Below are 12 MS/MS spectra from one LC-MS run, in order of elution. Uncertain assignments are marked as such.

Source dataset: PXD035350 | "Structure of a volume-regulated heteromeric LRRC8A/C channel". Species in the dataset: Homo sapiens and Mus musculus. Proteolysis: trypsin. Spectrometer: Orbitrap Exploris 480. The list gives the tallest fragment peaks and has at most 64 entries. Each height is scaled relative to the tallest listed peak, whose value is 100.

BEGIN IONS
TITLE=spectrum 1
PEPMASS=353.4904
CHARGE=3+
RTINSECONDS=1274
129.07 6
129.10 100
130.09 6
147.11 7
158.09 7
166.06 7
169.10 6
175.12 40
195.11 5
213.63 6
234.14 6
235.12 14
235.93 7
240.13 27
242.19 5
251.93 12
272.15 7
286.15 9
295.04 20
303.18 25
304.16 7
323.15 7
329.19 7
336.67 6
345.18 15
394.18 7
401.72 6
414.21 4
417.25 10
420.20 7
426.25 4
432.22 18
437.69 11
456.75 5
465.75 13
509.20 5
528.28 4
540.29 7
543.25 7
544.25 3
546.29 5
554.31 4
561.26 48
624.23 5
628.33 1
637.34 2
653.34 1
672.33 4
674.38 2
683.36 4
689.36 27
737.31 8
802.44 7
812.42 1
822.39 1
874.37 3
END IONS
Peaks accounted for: y1 +K 147.11, y2 +S 234.14, y3 +C[Carbamidomethyl] 394.18, y4 +D 509.20, y5 +D 624.23, y6 +L 737.31, y7 +H 874.37, y7(2+) 437.69, y1-18 129.10, y1-17 130.09
Sequence: SPHLDDC[Carbamidomethyl]SK (90%)
Molecular formula: C42H67N13O17S | Monoisotopic mass: 1057.4499 Da | Precursor mass error: -0.5 ppm
Likely interfering peptide: KGALKEEQR, charge 3, m/z 353.54; its peaks: y1 175.12, y2 303.18, y3 432.22, y4 561.26, y5 689.36, y6 802.44

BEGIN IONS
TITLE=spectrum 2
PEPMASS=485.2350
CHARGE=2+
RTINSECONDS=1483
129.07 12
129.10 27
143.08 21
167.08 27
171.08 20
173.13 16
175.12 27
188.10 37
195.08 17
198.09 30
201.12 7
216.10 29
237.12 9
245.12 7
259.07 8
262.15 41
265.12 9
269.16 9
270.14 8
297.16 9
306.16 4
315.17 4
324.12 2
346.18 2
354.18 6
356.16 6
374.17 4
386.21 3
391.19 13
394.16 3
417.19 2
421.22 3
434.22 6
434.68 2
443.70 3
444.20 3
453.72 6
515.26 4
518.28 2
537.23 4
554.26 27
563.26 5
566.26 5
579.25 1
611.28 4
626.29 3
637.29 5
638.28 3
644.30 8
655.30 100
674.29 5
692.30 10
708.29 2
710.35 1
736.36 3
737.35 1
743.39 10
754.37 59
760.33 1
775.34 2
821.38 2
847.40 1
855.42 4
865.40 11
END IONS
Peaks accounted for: y1 +R 175.12, y2 +S 262.15, y3 +E 391.19, y4 +Y 554.26, y5 +T 655.30, y6 +V 754.37, y7 +T 855.42, b2 +NT 216.10, b3 +V 315.17, y2-17 245.12, y3-17 374.17, y4-17 537.23, y5-18 637.29, y5-17 638.28, y6-18 736.36, y6-17 737.35, b2-18 198.09, b3-18 297.16, a2 188.10, int TV-28 173.13, int TV 201.12, int TY-28 237.12, int TY 265.12, int TYE 394.16
Sequence: NTVTYESR (99%)
Molecular formula: C40H64N12O16 | Monoisotopic mass: 968.4563 Da | Precursor mass error: -0.9 ppm

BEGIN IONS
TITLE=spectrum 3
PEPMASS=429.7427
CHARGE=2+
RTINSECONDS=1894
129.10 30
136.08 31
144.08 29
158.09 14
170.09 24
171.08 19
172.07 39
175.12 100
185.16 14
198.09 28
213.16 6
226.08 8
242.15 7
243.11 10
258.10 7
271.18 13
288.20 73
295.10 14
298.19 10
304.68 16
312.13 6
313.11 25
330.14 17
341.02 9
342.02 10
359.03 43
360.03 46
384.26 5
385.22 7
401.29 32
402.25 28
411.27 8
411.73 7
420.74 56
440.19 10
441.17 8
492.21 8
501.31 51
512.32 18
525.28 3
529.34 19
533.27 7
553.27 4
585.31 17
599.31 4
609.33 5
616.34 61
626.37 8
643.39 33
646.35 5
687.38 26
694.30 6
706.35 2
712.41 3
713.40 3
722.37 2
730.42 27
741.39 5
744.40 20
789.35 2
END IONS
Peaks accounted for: y1 +R 175.12, y2 +L 288.20, y3 +I 401.29, y4 +Q 529.34, y5 +N 643.39, y6 +S 730.42, b3 +QSN 330.14, y1-17 158.09, y2-17 271.18, y3-17 384.26, y4-17 512.32, y6-18 712.41, b2-18 198.09, b3-18 312.13, b3-17 313.11, b4-18 440.19, b4-17 441.17, b5-18 553.27, p-18(2+) 420.74, int QI 242.15, int NQ 243.11
Sequence: QSNQILR (99%)
Molecular formula: C35H63N13O12 | Monoisotopic mass: 857.4719 Da | Precursor mass error: -1.2 ppm | Organism: Homo sapiens

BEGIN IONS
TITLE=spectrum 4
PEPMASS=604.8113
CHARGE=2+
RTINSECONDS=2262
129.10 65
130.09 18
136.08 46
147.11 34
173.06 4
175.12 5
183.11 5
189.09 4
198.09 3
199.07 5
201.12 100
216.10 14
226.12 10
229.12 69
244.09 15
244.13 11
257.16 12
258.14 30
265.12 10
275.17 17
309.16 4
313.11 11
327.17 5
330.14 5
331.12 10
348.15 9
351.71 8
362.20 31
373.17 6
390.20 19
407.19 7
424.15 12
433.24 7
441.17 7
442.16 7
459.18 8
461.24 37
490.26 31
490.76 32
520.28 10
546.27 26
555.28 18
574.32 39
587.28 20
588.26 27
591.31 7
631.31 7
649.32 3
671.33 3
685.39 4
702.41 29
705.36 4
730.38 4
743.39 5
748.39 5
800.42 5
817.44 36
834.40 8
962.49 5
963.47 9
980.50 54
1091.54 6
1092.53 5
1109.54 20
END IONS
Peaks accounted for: y1 +K 147.11, y3 +NE 390.20, y4 +A 461.24, y5 +L 574.32, y6 +K 702.41, y6(2+) 351.71, y7 +D 817.44, y8 +Y 980.50, y8(2+) 490.76, y9 +E 1109.54, y9(2+) 555.28, b2 +VE 229.12, b6 748.39, y1-18 129.10, y1-17 130.09, y2-18 258.14, y3-17 373.17, y6-17 685.39, y7-17 800.42, y8-18 962.49, y8-17 963.47, y9-18 1091.54, y9-17 1092.53, y9-18(2+) 546.27, b6-18 730.38, a2 201.12, int NE-28 216.10, int NE 244.09, int DK 244.13, int YDK 407.19, int YDKL 520.28, immonium Y 136.08
Sequence: VEYDKLANEK (99%)
Molecular formula: C53H85N13O19 | Monoisotopic mass: 1207.6085 Da | Precursor mass error: -0.3 ppm

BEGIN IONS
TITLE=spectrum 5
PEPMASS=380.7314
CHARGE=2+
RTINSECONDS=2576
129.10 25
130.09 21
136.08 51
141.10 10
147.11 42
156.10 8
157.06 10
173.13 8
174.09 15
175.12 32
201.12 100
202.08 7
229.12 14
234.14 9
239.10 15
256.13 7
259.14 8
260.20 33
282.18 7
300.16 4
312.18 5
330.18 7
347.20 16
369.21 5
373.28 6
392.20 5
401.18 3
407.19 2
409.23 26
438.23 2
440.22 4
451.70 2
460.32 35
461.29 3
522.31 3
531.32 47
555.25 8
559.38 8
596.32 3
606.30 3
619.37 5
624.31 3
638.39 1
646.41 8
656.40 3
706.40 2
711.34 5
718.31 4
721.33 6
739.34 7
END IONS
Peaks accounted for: y1 +K 147.11, y2 +I 260.20, y3 +I 373.28, y4 +S 460.32, y5 +V 559.38, y6 +S 646.41, b2 +NS 202.08, y1-18 129.10, y1-17 130.09, a2 174.09
Sequence: NSVSIIK (50%); else NSVSLLK (50%)
Leucine and isoleucine cannot be told apart here.

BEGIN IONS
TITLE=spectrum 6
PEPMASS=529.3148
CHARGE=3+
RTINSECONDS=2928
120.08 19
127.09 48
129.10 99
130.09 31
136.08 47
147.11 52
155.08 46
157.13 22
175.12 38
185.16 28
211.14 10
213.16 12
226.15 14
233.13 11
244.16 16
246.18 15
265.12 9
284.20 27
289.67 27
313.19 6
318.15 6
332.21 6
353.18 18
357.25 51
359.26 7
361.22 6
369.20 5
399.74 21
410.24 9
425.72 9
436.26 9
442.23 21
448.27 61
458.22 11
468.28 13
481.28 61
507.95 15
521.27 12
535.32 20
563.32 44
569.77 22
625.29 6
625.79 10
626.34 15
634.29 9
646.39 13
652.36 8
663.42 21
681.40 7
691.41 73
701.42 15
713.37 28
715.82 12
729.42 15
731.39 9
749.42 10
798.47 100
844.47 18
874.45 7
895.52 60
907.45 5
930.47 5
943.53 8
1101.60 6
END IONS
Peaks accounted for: y1 +K 147.11, y3 +PL 357.25, y6 +SKE 701.42, y7 +P 798.47, y7(2+) 399.74, y8 +P 895.52, y8(2+) 448.27, y14(2+) 729.42, b2 +KP 226.15, b5 +PTG 481.28, b6(2+) +P 289.67, b7 +L 691.41, y1-18 129.10, y1-17 130.09, y4-18 468.28, a7 663.42, int PL 211.14, int PSK 313.19, int PPTG 353.18, int PPSK 410.24, int PSKE 442.23, int PPTGPL 563.32, int PSKEPL 652.36
Sequence: KPPTGPLPPSKEPLK (99%)
Molecular formula: C74H124N18O20 | Monoisotopic mass: 1584.9239 Da | Precursor mass error: -0.9 ppm
Likely interfering peptide: GPYESGSGHSSGLGHR, charge 3, m/z 528.91; its peaks: b2 155.08, y1 175.12, b3 318.15, y3 369.20, y6 626.34, y7 713.37, y9 907.45

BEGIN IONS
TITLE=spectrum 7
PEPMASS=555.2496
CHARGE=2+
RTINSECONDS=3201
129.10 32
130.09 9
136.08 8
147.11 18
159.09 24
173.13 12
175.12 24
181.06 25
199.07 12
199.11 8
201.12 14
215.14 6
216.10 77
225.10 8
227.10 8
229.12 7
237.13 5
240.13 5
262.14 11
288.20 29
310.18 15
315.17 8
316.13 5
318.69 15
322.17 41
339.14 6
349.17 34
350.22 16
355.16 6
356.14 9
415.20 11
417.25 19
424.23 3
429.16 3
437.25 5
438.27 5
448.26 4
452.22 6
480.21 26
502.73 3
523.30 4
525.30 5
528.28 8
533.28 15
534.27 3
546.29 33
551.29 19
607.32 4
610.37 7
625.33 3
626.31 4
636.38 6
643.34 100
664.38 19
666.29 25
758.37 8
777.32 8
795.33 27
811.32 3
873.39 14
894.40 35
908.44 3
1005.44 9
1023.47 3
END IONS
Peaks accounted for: y1 +K 147.11, y2 +D 262.14, y3 +S 349.17, y4 +M 480.21, y5 +W 666.29, y6 +E 795.33, y7 +V 894.40, b2 +SQ 216.10, b3 +V 315.17, y1-18 129.10, y1-17 130.09, y6-18 777.32, y8-17 1005.44, y8-18(2+) 502.73, b2-17 199.07, int VEW 415.20, immonium W 159.09
Sequence: SQVEWMSDK (99%)
Molecular formula: C47H72N12O17S | Monoisotopic mass: 1108.4859 Da | Precursor mass error: -1.1 ppm
Likely interfering peptide: LVHSNLEDDPEEIR, charge 3, m/z 555.94; its peaks: y1 175.12, y2 288.20, b3 350.22, y3 417.25, b4 437.25, y4 546.29, b5 551.29, y5 643.34, b6 664.38, y6 758.37, y7 873.39, b8 908.44, b9 1023.47

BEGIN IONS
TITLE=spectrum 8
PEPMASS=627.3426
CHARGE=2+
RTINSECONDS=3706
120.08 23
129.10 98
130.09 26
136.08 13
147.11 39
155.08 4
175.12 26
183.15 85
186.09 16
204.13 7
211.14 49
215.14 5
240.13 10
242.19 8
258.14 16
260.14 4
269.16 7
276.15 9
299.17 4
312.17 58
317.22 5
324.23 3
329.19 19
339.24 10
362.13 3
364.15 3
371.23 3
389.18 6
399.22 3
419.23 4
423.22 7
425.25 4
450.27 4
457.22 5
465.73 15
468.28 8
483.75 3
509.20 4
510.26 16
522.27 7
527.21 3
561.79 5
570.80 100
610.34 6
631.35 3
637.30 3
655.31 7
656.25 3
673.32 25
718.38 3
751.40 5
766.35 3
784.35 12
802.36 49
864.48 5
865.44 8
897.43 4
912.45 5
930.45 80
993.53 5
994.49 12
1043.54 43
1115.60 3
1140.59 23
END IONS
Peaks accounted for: y1 +K 147.11, y2 +E 276.15, y3 +F 423.22, y4 +S 510.26, y5 +Y 673.32, y6 +E 802.36, y7 +K 930.45, y7(2+) 465.73, y8 +L 1043.54, y8(2+) 522.27, y9 +P 1140.59, y9(2+) 570.80, b2 +IP 211.14, b3 +L 324.23, y1-18 129.10, y1-17 130.09, y2-18 258.14, y5-18 655.31, y6-18 784.35, y7-18 912.45, y7-17(2+) 457.22, y9-18(2+) 561.79, a2 183.15, int LK 242.19, int PLK 339.24, int SFE 364.15, int LKE 371.23, int PLKE 468.28, int EYSF 527.21, int PLKEY 631.35, int PLKEYS 718.38, immonium F 120.08, immonium Y 136.08
Sequence: IPLKEYSFEK (99%)
Molecular formula: C60H92N12O17 | Monoisotopic mass: 1252.6703 Da | Precursor mass error: +0.2 ppm

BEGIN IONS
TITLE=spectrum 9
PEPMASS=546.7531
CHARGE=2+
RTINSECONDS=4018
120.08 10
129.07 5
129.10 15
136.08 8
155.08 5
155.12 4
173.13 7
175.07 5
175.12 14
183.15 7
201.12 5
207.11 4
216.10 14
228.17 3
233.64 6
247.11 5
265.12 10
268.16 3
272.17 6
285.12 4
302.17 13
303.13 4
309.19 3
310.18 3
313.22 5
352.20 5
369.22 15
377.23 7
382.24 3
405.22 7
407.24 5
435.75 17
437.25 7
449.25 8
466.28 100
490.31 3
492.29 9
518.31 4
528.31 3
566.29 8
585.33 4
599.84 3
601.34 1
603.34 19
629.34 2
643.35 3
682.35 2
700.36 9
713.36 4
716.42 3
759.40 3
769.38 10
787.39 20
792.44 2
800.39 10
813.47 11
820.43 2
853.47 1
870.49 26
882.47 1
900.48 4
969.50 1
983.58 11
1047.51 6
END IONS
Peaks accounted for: y1 +R 175.12, y3 +YV 437.25, y4 +E 566.29, y5 +F 713.36, y6 +S 800.39, a2 265.12, immonium F 120.08, immonium Y 136.08
Sequence: EYSFEYVR (90%)
Molecular formula: C51H69N11O16 | Monoisotopic mass: 1091.4924 Da | Precursor mass error: -0.7 ppm
Likely interfering peptide: KLASQGDSISSQLGPIHPPPR, charge 4, m/z 547.05; its peaks: y2 272.17, b3 313.22, y3 369.22, y4 466.28, b5 528.31, b6 585.33, y5 603.34, b7 700.36, y6 716.42, b8 787.39, y7 813.47, y8 870.49, b9 900.48, y9 983.58

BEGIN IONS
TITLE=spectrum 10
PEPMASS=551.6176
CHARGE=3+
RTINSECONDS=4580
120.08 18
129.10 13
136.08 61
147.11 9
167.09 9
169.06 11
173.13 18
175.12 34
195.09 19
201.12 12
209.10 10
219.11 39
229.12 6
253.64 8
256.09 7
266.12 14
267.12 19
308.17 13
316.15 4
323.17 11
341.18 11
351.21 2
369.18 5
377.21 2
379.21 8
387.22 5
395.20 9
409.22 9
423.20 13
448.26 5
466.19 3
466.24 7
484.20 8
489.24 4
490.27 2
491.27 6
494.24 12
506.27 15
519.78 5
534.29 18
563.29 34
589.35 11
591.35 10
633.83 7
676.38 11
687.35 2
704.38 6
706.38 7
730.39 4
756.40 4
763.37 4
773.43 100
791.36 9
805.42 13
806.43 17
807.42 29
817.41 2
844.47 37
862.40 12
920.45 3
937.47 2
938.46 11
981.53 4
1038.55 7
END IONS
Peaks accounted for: y1 +R 175.12, y3 +YA 409.22, y4 +P 506.27, y4(2+) 253.64, y5 +G 563.29, y6 +L 676.38, y7 +P 773.43, y7(2+) 387.22, y8 +A 844.47, y9 +H 981.53, y9(2+) 491.27, y10 +G 1038.55, y10(2+) 519.78, y12(2+) +DL 633.83, y7-17 756.40, b2-18 169.06, b3-18 256.09, b4-18 369.18, b5-18 484.20, b8-18 791.36, b9-18 862.40, int GH-28 167.09, int SL-28 173.13, int GH 195.09, int SL 201.12, int HA 209.10, int LD 229.12, int GHA 266.12, int LGH 308.17, int SLD 316.15, int LGHA 379.21, int DLGH 423.20, immonium Y 136.08
Sequence: EGSLDLGHAPLGPYAR (99%)
Molecular formula: C73H113N21O23 | Monoisotopic mass: 1651.8318 Da | Precursor mass error: -0.5 ppm | Organism: Homo sapiens

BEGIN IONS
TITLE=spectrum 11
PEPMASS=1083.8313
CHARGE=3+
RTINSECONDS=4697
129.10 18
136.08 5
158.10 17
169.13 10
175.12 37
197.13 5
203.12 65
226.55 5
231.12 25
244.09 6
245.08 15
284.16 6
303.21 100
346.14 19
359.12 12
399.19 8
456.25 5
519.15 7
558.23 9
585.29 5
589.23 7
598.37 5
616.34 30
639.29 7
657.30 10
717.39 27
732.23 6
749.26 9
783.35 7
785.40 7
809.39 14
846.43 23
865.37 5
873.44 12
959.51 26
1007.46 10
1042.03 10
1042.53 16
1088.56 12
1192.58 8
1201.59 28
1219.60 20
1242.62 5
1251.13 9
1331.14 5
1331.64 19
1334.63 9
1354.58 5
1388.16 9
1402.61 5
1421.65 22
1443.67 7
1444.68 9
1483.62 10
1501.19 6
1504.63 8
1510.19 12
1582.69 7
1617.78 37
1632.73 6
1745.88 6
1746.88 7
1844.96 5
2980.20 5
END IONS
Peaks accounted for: y1 +R 175.12, y2 +K 303.21, y5 +PTD 616.34, y6 +T 717.39, y7 +E 846.43, y8 +L 959.51, y9 +E 1088.56, y10 +M 1219.60, y11 +D 1334.63, y12 +S 1421.65, y14 +PV 1617.78, y14(2+) 809.39, y15 +K 1745.88, y15(2+) 873.44, y18(2+) +HTV 1042.03, y21(2+) +GFD 1201.59, y22(2+) +V 1251.13, y23(2+) +C[Carbamidomethyl] 1331.14, y24(2+) +N 1388.16, y26(2+) +DE 1510.19, b2 +MV 231.12, b3 +D 346.14, b5 +EN 589.23, b6 +C[Carbamidomethyl] 749.26, b13 1504.63, b14 +K 1632.73, y21-18(2+) 1192.58, y22-17(2+) 1242.62, y25-18(2+) 1443.67, y26-18(2+) 1501.19, b6-17 732.23, a2 203.12, int PV-28 169.13, int PV 197.13, int EN 244.09, int DE 245.08, int PVS 284.16, int DEN 359.12, int PVSD 399.19, int DENC[Carbamidomethyl] 519.15, y18(2+) M+1 1042.53, y15 M+1 1746.88
Sequence: MVDENC[Carbamidomethyl]VGFDHTVKPVSDMELETPTDKR (99%)
Molecular formula: C136H217N37O49S3 | Monoisotopic mass: 3248.4788 Da | Precursor mass error: -2.1 ppm

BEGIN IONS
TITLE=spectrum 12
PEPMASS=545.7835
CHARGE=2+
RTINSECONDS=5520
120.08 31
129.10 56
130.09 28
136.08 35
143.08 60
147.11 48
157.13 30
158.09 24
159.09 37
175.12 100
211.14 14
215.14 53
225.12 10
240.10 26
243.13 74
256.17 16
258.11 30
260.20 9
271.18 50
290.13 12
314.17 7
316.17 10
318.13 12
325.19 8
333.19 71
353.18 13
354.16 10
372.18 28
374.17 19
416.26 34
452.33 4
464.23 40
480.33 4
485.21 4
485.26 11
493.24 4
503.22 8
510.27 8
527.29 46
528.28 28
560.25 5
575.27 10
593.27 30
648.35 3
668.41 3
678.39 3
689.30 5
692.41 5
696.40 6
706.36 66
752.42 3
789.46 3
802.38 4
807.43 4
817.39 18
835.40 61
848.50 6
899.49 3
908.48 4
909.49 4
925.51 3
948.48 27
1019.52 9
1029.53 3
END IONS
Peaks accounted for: y1 +K 147.11, y2 +W 333.19, y3 +M 464.23, y4 +E 593.27, y5 +L 706.36, y6 +E 835.40, y7 +L 948.48, y8 +A 1019.52, y8(2+) 510.27, b2 +AA 143.08, b3 +L 256.17, y1-18 129.10, y1-17 130.09, y2-17 316.17, y4-18 575.27, y6-18 817.39, int ALE 314.17, int ELE-18 354.16, int ELE 372.18, int LEM 374.17, int LELE 485.26, int ELEM 503.22, int LEMW 560.25, immonium W 159.09
Sequence: AALELEMWK (99%)
Molecular formula: C50H79N11O14S | Monoisotopic mass: 1089.5529 Da | Precursor mass error: -0.4 ppm